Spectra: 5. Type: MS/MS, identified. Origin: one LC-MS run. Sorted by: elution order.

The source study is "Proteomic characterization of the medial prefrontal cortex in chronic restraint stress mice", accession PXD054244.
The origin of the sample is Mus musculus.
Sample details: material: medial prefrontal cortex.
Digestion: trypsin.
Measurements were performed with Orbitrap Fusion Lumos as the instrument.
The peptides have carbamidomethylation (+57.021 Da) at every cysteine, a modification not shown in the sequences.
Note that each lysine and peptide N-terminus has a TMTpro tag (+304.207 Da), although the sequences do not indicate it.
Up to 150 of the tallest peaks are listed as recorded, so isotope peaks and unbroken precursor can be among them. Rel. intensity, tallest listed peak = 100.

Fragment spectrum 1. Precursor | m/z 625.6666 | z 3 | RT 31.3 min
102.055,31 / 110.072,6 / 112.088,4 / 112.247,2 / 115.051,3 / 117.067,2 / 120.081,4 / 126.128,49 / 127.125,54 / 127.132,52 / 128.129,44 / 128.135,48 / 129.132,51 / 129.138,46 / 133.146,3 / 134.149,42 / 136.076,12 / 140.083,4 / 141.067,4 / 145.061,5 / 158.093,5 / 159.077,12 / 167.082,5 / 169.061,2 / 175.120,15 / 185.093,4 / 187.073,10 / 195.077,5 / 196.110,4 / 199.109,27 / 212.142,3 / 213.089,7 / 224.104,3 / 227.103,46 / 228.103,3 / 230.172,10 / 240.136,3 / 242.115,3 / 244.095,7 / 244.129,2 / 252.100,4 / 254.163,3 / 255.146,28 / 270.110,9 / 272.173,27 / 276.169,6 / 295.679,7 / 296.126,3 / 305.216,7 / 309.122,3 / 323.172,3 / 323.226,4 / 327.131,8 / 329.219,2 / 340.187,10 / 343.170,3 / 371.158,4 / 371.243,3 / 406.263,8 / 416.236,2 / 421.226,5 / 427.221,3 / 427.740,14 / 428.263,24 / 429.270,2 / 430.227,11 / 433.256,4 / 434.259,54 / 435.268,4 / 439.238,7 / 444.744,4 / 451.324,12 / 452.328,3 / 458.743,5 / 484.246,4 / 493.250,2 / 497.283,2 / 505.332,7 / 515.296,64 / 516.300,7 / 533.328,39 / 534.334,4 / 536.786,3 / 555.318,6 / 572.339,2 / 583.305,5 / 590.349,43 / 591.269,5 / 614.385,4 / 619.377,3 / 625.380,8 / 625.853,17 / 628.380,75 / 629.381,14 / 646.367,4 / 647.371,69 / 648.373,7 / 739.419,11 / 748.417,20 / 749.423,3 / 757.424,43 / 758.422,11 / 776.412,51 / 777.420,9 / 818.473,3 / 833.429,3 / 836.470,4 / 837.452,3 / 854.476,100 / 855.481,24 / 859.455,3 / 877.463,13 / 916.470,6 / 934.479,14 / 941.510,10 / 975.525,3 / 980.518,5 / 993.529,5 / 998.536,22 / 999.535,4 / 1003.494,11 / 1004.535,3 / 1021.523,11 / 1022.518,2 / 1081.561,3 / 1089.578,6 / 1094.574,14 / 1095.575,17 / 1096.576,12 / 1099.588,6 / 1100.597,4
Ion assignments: 102.055 -> immonium E | 112.088 -> immonium R-NH3 | 115.051 -> int. GG | 117.067 -> int. GS-CO | 126.128 -> tag reporter | 127.125 -> tag reporter | 127.132 -> tag reporter | 128.129 -> tag reporter | 128.135 -> tag reporter | 129.132 -> tag reporter | 129.138 -> tag reporter | 133.146 -> tag reporter | 134.149 -> tag reporter | 141.067 -> int. TG-H2O | 145.061 -> int. GS | 158.093 -> y1-NH3 | 159.077 -> int. TG | 167.082 -> int. SP-H2O | 169.061 -> int. GE-H2O | 175.120 -> y1 | 185.093 -> int. SP | 187.073 -> int. GE | 199.109 -> int. PE-CO | 224.104 -> int. GSP-H2O | 227.103 -> int. PE | 242.115 -> int. GSP | 244.095 -> int. GGE | 244.129 -> int. SGV | 254.163 -> y2-H2O | 255.146 -> y2-NH3 | 272.173 -> y2 | 305.216 -> tag ion | 340.187 -> int. PEL | 371.158 -> int. GSPE | 371.243 -> y3 | 406.263 -> a1 | 427.221 -> int. SPEL | 427.740 -> y8^2 | 428.263 -> y4 | 429.270 -> y4 13C | 434.259 -> b1 | 484.246 -> int. PELSG | 497.283 -> y5-H2O | 505.332 -> a2 | 515.296 -> y5 | 516.300 -> y5 13C | 533.328 -> b2 | 534.334 -> b2 13C | 572.339 -> b3-H2O | 590.349 -> b3 | 619.377 -> a4 | 628.380 -> y6 | 629.381 -> y6 13C | 647.371 -> b4 | 648.373 -> b4 13C | 739.419 -> y7-H2O | 748.417 -> a5 | 749.423 -> a5 13C | 757.424 -> y7 | 758.422 -> y7 13C | 776.412 -> b5 | 777.420 -> b5 13C | 836.470 -> y8-H2O | 837.452 -> y8-NH3 | 854.476 -> y8 | 855.481 -> y8 13C | 859.455 -> b6-H2O | 877.463 -> b6 | 916.470 -> b7-H2O | 934.479 -> b7 | 941.510 -> y9 | 980.518 -> y10-H2O | 998.536 -> y10 | 999.535 -> y10 13C | 1021.523 -> b8 | 1022.518 -> b8 13C | 1081.561 -> y11-H2O | 1099.588 -> y11 | 1100.597 -> y11 13C
Sequence: EVGGETGSPELSGVPR (secure)
Precursor mass error: +3.9 ppm
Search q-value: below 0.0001
Measured neutral mass: 1873.978 Da

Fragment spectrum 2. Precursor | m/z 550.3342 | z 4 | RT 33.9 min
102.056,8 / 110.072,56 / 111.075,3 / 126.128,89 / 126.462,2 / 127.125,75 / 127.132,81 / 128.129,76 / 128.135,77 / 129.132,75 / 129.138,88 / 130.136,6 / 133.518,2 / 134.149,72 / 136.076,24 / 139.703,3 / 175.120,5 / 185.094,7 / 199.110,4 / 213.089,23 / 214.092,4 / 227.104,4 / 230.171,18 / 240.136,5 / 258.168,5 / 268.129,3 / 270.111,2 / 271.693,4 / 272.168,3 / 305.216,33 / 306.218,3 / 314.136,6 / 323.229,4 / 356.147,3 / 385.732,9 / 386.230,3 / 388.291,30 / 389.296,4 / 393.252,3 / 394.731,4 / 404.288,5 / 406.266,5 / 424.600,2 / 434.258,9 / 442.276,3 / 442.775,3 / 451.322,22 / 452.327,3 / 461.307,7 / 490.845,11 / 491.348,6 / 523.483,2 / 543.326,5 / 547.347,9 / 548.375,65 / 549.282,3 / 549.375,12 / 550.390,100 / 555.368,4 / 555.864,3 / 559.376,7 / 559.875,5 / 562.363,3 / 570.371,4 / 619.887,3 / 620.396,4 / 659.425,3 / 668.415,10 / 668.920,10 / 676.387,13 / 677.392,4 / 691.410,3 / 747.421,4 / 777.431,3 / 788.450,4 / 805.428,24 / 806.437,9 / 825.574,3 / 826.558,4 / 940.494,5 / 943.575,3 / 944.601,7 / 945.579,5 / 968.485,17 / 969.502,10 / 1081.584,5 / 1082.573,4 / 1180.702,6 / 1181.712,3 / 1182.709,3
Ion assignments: 102.056 -> immonium E | 110.072 -> immonium H | 111.075 -> immonium H 13C | 126.128 -> tag reporter | 127.125 -> tag reporter | 127.132 -> tag reporter | 128.129 -> tag reporter | 128.135 -> tag reporter | 129.132 -> tag reporter | 129.138 -> tag reporter | 130.136 -> tag reporter | 134.149 -> tag reporter | 136.076 -> immonium Y | 305.216 -> tag ion | 306.218 -> tag ion 13C | 406.266 -> a1 | 434.258 -> b1 | 451.322 -> y1 | 452.327 -> y1 13C | 490.845 -> y3^2 | 491.348 -> y3^2 13C | 547.347 -> b2 | 548.375 -> y2 | 549.375 -> y2 13C | 559.376 -> y4^2 | 559.875 -> y4^2 13C | 570.371 -> int. HK | 676.387 -> b3 | 677.392 -> b3 13C | 777.431 -> a4 | 805.428 -> b4 | 806.437 -> b4 13C | 940.494 -> a5 | 968.485 -> b5 | 1081.584 -> b6
Sequence: EIEEYIHKPK (secure)
Precursor mass error: +6.7 ppm
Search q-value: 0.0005
Measured neutral mass: 2197.308 Da

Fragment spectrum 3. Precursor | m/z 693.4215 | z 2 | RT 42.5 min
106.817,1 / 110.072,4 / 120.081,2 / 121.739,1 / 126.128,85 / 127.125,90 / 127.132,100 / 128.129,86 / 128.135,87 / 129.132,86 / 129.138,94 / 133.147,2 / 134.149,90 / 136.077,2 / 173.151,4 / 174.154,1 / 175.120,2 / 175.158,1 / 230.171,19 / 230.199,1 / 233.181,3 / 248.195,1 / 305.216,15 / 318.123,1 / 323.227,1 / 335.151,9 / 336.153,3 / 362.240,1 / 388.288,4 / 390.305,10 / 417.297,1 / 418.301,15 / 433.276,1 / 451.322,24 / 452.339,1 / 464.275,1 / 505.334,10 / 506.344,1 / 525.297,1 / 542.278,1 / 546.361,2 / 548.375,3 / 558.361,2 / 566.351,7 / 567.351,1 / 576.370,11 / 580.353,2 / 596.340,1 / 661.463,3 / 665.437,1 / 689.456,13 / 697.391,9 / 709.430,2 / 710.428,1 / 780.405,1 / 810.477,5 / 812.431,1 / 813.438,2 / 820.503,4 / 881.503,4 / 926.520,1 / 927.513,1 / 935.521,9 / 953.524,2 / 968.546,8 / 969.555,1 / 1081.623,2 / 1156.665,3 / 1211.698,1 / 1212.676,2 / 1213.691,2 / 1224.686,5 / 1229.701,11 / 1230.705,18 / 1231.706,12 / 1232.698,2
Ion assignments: 126.128 -> tag reporter | 127.125 -> tag reporter | 127.132 -> tag reporter | 128.129 -> tag reporter | 128.135 -> tag reporter | 129.132 -> tag reporter | 129.138 -> tag reporter | 133.147 -> tag reporter | 134.149 -> tag reporter | 305.216 -> tag ion | 390.305 -> a1 | 418.301 -> b1 | 451.322 -> y1 | 505.334 -> b2 | 548.375 -> a3 | 558.361 -> b3-H2O | 566.351 -> y2 | 567.351 -> y2 13C | 576.370 -> b3 | 661.463 -> a4 | 689.456 -> b4 | 697.391 -> y3 | 810.477 -> y4 | 820.503 -> b5 | 935.521 -> b6 | 968.546 -> y6 | 969.555 -> y6 13C
Sequence: ISALMDK (secure)
Precursor mass error: +2.8 ppm
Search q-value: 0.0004
Measured neutral mass: 1384.828 Da

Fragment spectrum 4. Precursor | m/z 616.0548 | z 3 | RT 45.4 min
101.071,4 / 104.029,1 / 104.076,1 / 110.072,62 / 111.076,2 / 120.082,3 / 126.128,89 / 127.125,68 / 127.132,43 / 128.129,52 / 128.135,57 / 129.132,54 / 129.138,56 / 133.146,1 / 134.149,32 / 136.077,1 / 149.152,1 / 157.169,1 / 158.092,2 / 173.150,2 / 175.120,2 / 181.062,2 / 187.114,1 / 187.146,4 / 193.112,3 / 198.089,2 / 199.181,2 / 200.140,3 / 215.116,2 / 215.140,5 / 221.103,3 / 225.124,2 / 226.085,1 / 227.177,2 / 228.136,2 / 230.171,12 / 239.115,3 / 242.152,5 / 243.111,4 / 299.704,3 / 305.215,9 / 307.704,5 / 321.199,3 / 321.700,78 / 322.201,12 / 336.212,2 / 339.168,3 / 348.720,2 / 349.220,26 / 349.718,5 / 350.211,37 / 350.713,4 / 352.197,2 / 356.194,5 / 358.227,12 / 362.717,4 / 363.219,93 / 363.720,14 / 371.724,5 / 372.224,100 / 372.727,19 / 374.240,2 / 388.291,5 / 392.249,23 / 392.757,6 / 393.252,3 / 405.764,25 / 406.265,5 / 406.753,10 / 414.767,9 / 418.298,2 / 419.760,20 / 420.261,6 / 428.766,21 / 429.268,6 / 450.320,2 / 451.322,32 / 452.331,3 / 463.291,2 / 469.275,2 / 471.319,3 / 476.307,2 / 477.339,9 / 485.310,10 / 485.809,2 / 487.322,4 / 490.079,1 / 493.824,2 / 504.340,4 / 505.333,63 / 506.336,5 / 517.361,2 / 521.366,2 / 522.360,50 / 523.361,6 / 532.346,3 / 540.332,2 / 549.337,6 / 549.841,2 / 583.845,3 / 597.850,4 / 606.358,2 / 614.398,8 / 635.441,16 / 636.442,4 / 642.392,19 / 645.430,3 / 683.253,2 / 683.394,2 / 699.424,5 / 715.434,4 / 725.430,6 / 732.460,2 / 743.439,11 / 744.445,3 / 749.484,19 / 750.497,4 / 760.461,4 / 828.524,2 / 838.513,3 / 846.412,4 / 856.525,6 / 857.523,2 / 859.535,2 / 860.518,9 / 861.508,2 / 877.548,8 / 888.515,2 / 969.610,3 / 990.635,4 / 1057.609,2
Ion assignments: 101.071 -> immonium Q | 110.072 -> immonium H | 111.076 -> immonium H 13C | 126.128 -> tag reporter | 127.125 -> tag reporter | 127.132 -> tag reporter | 128.129 -> tag reporter | 128.135 -> tag reporter | 129.132 -> tag reporter | 129.138 -> tag reporter | 133.146 -> tag reporter | 134.149 -> tag reporter | 187.146 -> int. TL-CO | 199.181 -> int. LL-CO | 200.140 -> int. NL-CO | 215.116 -> int. QN-CO | 215.140 -> int. TL | 221.103 -> int. HT-H2O | 227.177 -> int. LL | 228.136 -> int. NL | 239.115 -> int. HT | 242.152 -> int. LQ | 243.111 -> int. QN | 305.215 -> tag ion | 321.700 -> b3^2 | 322.201 -> b3^2 13C | 352.197 -> int. IHT | 356.194 -> int. LQN | 363.219 -> b4-H2O^2 | 363.720 -> b4-H2O^2 13C | 372.224 -> b4^2 | 372.727 -> b4^2 13C | 392.249 -> b1 | 393.252 -> b1 13C | 419.760 -> b5-H2O^2 | 420.261 -> b5-H2O^2 13C | 428.766 -> b5^2 | 429.268 -> b5^2 13C | 451.322 -> y1 | 476.307 -> b6-H2O^2 | 477.339 -> a2 | 485.310 -> b6^2 | 485.809 -> b6^2 13C | 487.322 -> b2-H2O | 505.333 -> b2 | 506.336 -> b2 13C | 522.360 -> y2 | 523.361 -> y2 13C | 540.332 -> b7-H2O^2 | 549.337 -> b7^2 | 549.841 -> b7^2 13C | 597.850 -> b8-NH3^2 | 606.358 -> b8^2 | 614.398 -> a3 | 635.441 -> y3 | 636.442 -> y3 13C | 642.392 -> b3 | 725.430 -> b4-H2O | 732.460 -> y4-NH3 | 743.439 -> b4 | 744.445 -> b4 13C | 749.484 -> y4 | 838.513 -> b5-H2O | 856.525 -> b5 | 857.523 -> b5 13C | 860.518 -> y5-NH3 | 877.548 -> y5 | 969.610 -> b6 | 990.635 -> y6
Sequence: SIHTLLQNLAK (secure)
Precursor mass error: +5.0 ppm
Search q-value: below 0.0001
Measured neutral mass: 1845.143 Da

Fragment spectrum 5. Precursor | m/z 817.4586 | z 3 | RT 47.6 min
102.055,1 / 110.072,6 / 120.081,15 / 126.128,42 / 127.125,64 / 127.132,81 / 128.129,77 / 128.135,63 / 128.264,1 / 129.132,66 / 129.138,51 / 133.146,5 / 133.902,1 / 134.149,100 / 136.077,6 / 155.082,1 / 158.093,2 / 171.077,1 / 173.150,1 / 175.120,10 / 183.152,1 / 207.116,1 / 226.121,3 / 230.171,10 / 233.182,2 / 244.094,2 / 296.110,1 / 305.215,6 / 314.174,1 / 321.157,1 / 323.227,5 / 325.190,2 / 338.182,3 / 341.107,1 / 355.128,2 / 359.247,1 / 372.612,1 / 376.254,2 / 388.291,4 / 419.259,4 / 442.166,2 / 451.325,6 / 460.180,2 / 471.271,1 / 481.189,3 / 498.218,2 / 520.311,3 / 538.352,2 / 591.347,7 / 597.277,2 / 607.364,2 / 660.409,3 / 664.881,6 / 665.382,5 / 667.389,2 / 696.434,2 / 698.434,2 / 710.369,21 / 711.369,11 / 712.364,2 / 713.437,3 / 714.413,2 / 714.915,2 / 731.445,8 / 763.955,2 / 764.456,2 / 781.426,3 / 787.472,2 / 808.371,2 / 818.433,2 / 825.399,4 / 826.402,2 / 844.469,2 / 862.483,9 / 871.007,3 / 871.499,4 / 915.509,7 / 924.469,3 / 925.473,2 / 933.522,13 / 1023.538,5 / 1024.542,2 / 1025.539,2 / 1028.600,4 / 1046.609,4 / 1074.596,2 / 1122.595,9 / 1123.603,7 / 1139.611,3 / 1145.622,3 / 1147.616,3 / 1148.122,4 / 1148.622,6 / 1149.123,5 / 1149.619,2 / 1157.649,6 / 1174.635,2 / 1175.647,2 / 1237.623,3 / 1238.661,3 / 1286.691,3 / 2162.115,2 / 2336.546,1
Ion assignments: 120.081 -> immonium F | 126.128 -> tag reporter | 127.125 -> tag reporter | 127.132 -> tag reporter | 128.129 -> tag reporter | 128.135 -> tag reporter | 129.132 -> tag reporter | 129.138 -> tag reporter | 133.146 -> tag reporter | 134.149 -> tag reporter | 136.077 -> immonium Y | 158.093 -> y1-NH3 | 175.120 -> y1 | 305.215 -> tag ion | 314.174 -> int. DVV | 321.157 -> y2-NH3 | 338.182 -> y2 | 419.259 -> b1 | 481.189 -> y3-NH3 | 498.218 -> y3 | 520.311 -> b2 | 597.277 -> y4 | 607.364 -> b5^2 | 664.881 -> b6^2 | 665.382 -> b6^2 13C | 667.389 -> b3 | 710.369 -> y5 | 711.369 -> y5 13C | 714.413 -> b7^2 | 714.915 -> b7^2 13C | 763.955 -> b8^2 | 764.456 -> b8^2 13C | 781.426 -> b4 | 808.371 -> y6-NH3 | 825.399 -> y6 | 826.402 -> y6 13C | 862.483 -> b10-NH3^2 | 871.007 -> b10^2 | 924.469 -> y7 | 925.473 -> y7 13C | 1023.538 -> y8 | 1024.542 -> y8 13C | 1025.539 -> y8 13C2 | 1122.595 -> y9 | 1123.603 -> y9 13C | 1237.623 -> y10
Sequence: NTFNKDVVVDLVCYR (probable)
Precursor mass error: +10.4 ppm
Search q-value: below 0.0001
Measured neutral mass: 2449.354 Da